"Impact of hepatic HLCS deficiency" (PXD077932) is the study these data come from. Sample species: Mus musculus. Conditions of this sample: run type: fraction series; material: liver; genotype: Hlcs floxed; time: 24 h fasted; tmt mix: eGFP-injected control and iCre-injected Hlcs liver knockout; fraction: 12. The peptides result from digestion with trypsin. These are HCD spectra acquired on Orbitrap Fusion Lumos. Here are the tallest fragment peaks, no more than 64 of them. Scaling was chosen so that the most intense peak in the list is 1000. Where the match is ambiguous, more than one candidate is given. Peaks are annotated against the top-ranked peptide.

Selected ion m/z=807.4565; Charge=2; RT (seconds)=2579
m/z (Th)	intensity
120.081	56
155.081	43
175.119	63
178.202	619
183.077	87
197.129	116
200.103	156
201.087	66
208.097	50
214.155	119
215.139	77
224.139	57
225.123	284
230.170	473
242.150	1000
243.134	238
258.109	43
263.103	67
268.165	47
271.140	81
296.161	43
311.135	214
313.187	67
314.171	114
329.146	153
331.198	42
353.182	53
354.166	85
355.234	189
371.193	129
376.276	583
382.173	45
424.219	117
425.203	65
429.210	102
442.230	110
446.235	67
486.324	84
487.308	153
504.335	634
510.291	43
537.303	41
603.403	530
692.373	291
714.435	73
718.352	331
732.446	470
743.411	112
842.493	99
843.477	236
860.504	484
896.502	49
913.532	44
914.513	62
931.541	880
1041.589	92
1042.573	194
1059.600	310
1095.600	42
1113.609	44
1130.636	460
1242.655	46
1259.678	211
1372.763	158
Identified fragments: {"183.077": "internal EA-H2O", "200.103": "internal AQ", "201.087": "internal EA", "214.155": "a2", "215.139": "internal LE-CO", "224.139": "b2-H2O", "225.123": "b2-NH3", "230.170": "tag ion", "242.150": "b2", "243.134": "internal LE", "258.109": "internal QE", "271.140": "internal AQA", "296.161": "internal LEA-H2O", "311.135": "internal EAQ-H2O", "314.171": "internal LEA", "329.146": "internal EAQ", "353.182": "internal QLE-H2O", "355.234": "b3", "371.193": "internal QLE", "376.276": "y1", "442.230": "internal QLEA", "486.324": "y2-H2O", "487.308": "y2-NH3", "504.335": "y2", "537.303": "b5-H2O", "603.403": "y3", "714.435": "y4-H2O", "732.446": "y4", "842.493": "y5-H2O", "843.477": "y5-NH3", "860.504": "y5", "913.532": "y6-H2O", "914.513": "y6-NH3", "931.541": "y6", "1041.589": "y7-H2O", "1042.573": "y7-NH3", "1059.600": "y7", "1113.609": "y8-NH3", "1130.636": "y8", "1242.655": "y9-NH3", "1259.678": "y9", "1372.763": "y10"}
Best candidate: LQLEAQAQEVQK(tmt)
Assignment confidence: 99%
Mods: a TMT 6/10/11-plex tag on K12
Formula: C67[13C]4H121N18[15N]O23
Calculated mass: 1612.8987 Da
Precursor error: -0.2 ppm
Bond coverage: 10 of 11
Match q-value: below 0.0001
From protein: Small ribosomal subunit protein mS26 (Mrps26, Q80ZS3)
Position in protein: 124-135
Observed mass: 1612.898 Da
Residues the ladder does not order: L1-Q2